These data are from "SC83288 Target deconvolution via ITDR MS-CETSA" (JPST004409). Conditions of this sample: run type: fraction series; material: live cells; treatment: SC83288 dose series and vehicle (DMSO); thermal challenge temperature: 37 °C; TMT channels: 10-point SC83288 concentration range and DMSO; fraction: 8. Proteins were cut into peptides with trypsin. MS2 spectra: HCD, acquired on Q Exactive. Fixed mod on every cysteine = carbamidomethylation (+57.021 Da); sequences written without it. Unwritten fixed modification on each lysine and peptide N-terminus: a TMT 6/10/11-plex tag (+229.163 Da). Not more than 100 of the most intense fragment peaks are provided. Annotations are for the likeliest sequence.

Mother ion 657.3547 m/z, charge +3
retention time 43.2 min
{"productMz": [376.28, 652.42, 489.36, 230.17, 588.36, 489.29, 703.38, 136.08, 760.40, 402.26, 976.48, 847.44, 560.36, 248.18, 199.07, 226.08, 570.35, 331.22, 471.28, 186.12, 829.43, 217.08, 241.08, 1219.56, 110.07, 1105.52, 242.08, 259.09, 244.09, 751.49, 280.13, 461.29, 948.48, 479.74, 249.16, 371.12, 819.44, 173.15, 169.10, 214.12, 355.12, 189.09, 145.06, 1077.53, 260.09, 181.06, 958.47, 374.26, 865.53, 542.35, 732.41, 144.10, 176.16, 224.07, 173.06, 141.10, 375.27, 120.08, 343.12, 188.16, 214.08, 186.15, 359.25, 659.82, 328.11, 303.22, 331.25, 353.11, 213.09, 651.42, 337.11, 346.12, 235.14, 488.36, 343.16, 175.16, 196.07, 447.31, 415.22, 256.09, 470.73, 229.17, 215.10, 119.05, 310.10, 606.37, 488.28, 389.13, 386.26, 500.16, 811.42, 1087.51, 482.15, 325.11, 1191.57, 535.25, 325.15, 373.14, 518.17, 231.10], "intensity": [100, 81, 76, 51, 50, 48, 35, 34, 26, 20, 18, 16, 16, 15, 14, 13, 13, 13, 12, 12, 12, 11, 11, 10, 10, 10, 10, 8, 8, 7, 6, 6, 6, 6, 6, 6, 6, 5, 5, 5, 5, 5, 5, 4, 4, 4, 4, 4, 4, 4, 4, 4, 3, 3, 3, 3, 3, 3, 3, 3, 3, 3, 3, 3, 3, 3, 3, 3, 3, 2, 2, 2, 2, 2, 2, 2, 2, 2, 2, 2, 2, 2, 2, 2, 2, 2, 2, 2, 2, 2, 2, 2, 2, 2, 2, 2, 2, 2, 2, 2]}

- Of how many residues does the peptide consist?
  A total of 14 residues.

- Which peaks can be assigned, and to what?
  imm. Y (136.08); internal GS (145.06); internal N[+0.9840]G (173.06); internal NV-CO (186.12); internal SE-CO (189.09); internal SE-H2O (199.07); internal NV (214.12); internal VN[+0.9840] (215.10); internal SE (217.08); internal EN-H2O (226.08); cleaved tag (230.17); internal EE-CO (231.10); internal EE-H2O (241.08); internal N[+0.9840]GS-H2O (242.08); internal EN (244.09); internal EE (259.09); internal N[+0.9840]GS (260.09); a1 (303.22); internal ENV-H2O (325.15); internal SEE-H2O (328.11); b1 (331.22); internal ENV (343.16); internal SEE (346.12); internal EEN-H2O (355.12); y1-NH3 (359.25); internal EEN (373.14); a2 (374.26); y1 (376.28); internal N[+0.9840]GSE (389.13); b2 (402.26); a3 (461.29); b3-H2O (471.28); b3 (489.29); y2 (489.36); a4 (560.36); b4-H2O (570.35); b4 (588.36); y3 (652.42); b5 (703.38); a6 (732.41); y4 (751.49); b6 (760.40); y13-H2O^2 (811.42); a7 (819.44); b7-H2O (829.43); b7 (847.44); y5 (865.53); a8 (948.48); b8-H2O (958.47); b8 (976.48); a9 (1077.53); b9-H2O (1087.51); b9 (1105.52); a10 (1191.57); b10 (1219.56)

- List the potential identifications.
  TASVN[+0.9840]GSEENVYLK (very strong)

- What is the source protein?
  Uncharacterized protein (PF3D7_1140400, Q8IHW1), residues 11 to 24.

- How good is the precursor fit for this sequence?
  The calculated value is m/z 657.3543, and the resulting error is +0.7 ppm.

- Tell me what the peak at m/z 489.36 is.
  At m/z 489.36: y2, corresponding to the last 2 residues (LK), charge 1+.